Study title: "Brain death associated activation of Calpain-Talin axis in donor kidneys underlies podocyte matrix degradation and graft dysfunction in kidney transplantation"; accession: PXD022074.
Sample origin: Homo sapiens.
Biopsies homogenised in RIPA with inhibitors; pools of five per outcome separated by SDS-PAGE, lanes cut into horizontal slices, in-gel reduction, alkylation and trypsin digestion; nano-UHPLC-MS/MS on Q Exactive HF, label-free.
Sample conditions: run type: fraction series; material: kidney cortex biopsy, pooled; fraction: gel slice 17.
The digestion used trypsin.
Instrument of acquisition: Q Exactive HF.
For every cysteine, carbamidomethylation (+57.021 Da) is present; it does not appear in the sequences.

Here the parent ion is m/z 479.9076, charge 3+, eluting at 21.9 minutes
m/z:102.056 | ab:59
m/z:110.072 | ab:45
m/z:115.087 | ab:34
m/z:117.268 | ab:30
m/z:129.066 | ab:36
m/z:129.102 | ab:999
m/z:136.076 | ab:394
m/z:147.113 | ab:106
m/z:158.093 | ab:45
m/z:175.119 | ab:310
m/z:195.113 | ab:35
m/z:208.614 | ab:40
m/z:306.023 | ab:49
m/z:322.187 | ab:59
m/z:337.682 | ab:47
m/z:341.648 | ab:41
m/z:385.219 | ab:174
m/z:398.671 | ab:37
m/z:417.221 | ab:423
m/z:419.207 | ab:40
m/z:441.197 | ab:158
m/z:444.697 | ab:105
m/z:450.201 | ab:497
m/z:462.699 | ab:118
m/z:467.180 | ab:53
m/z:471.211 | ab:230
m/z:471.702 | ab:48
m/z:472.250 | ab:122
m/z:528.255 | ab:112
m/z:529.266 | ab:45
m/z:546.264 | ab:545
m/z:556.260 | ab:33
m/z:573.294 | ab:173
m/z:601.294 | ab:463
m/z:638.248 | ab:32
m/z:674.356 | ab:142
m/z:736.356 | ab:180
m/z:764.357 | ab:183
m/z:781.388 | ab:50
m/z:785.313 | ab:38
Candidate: RLDSEYKEGGQR [99%]
Calculated monoisotopic mass: 1436.7008 Da
Precursor mass error: +0.1 ppm
Bonds covered: 7 of 11
Precursor neutral mass: 1436.701 Da
Residues whose order the peaks leave open: R1-D3, G9-Q11
Marked peaks: {"imm(E)": 102.06, "imm(Y)": 136.08, "y1-NH3": 158.09, "y1": 175.12, "y6++": 337.68, "b3": 385.22, "y4": 417.22, "b4": 472.25, "y5-H2O": 528.26, "y5": 546.26, "b5": 601.29, "y6": 674.36, "b6": 764.36}